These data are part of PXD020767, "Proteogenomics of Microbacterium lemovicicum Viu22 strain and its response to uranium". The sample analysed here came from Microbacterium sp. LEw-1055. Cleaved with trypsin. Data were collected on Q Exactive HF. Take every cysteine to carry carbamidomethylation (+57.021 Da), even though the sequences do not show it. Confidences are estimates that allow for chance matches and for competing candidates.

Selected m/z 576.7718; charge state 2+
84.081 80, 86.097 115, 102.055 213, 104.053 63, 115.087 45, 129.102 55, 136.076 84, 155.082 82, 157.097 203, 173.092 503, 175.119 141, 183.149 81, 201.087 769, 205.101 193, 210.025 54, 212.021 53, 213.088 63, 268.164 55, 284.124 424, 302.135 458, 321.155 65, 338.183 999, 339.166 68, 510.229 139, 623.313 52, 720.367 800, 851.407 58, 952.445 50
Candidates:
1. AETMPLGDYR: confident
Mods: none; Chemical formula: C49H77N13O17S; Theoretical neutral mass: 1151.5281 Da; Precursor mass error: +0.8 ppm; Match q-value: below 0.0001; Stretches of unproven order: A1-E2, G7-D8
Ion assignments: 175.119 is y1, 338.183 is y2, 510.229 is y4, 623.313 is y5, 720.367 is y6, 851.407 is y7, 201.087 is b2, 302.135 is b3, 321.155 is y2-17, 284.124 is b3-18, 173.092 is a2, 268.164 is internal PLG, 86.097 is imm(L/I), 102.055 is imm(E), 104.053 is imm(M), 136.076 is imm(Y)